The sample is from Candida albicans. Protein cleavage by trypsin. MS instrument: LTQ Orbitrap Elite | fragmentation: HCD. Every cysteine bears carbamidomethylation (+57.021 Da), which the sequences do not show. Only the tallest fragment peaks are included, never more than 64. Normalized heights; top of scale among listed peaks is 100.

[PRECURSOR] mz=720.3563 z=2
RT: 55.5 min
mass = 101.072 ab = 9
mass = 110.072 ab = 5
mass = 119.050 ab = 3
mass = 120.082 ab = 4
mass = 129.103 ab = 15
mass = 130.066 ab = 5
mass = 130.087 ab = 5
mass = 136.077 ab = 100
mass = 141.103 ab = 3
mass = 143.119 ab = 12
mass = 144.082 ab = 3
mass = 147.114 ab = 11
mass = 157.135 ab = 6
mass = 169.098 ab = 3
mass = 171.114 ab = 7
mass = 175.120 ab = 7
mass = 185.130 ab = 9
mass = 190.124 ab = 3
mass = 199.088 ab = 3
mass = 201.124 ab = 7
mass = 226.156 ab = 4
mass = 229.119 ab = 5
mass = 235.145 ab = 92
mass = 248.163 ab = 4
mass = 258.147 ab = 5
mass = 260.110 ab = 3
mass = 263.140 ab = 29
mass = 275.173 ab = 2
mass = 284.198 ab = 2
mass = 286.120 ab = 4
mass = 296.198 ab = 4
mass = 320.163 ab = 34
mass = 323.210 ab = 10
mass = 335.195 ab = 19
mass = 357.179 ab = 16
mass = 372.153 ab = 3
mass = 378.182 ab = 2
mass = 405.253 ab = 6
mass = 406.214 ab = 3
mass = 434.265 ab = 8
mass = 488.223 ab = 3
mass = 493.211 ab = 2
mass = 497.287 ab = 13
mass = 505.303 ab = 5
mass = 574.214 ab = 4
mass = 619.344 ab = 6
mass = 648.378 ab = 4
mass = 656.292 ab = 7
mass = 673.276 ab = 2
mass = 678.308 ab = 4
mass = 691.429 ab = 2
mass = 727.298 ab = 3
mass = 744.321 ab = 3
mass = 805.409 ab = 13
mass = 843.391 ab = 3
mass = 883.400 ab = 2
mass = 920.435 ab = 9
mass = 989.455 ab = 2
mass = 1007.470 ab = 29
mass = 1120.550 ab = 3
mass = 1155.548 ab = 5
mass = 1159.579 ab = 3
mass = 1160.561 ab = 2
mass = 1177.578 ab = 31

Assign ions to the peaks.
y1-18 = 129.103 | y1-17 = 130.087 | imm(Y) = 136.077 | internal-GL-28 = 143.119 | y1 = 147.114 | internal-GL = 171.114 | internal-LS = 201.124 | a2 = 235.145 | y2 = 248.163 | internal-GLS = 258.147 | b2 = 263.140 | b3 = 320.163 | y3 = 335.195 | internal-GENA = 372.153 | y4 = 434.265 | y5 = 505.303 | y6 = 619.344 | y8 = 805.409 | y9 = 920.435 | y10-18 = 989.455 | y10 = 1007.470 | y11 = 1120.550 | y12-17 = 1160.561 | y12 = 1177.578

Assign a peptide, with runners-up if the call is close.
YVGLSDGENAVSTK
Match probability: 0.99

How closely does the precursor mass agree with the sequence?
The theoretical value, m/z 720.3543, yields a relative error of +2.8 ppm.

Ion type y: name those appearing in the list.
y1, y2, y3, y4, y5, y6, y8, y9, y10, y11 and y12.

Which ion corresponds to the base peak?
For m/z 136.077, the assignment is imm(Y): the immonium ion of tyrosine.